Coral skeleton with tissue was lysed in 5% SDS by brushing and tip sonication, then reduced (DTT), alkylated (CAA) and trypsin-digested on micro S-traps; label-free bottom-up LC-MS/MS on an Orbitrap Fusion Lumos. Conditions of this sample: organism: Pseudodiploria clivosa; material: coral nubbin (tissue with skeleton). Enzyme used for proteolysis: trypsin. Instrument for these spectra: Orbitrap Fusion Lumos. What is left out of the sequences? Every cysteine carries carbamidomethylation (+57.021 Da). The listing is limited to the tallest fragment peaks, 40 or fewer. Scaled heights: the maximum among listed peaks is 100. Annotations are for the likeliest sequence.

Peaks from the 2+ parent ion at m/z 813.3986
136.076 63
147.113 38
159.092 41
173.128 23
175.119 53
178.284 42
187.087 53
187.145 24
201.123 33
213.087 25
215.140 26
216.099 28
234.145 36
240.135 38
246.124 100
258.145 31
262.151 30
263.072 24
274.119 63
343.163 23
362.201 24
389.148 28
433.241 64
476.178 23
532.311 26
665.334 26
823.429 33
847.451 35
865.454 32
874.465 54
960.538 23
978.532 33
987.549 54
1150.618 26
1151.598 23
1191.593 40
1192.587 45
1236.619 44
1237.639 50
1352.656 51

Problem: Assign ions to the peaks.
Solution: 136.076: imm Y, 147.113: y1+, 159.092: imm W, 216.099: internal QS, 234.145: y2+, 246.124: a2+, 274.119: b2+, 343.163: internal LDN, 362.201: y3+, 389.148: b3+, 476.178: b4+, 532.311: y5+, 874.465: y8+, 987.549: y9+, 1150.618: y10+, 1237.639: y11+, 1352.656: y12+

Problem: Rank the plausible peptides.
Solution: SWDSYLDNLIGQSK (99%)

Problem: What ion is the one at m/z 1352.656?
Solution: Ion: y12+. m/z: 1352.656. Corresponds to the last 12 residues (DSYLDNLIGQSK), charge 1+.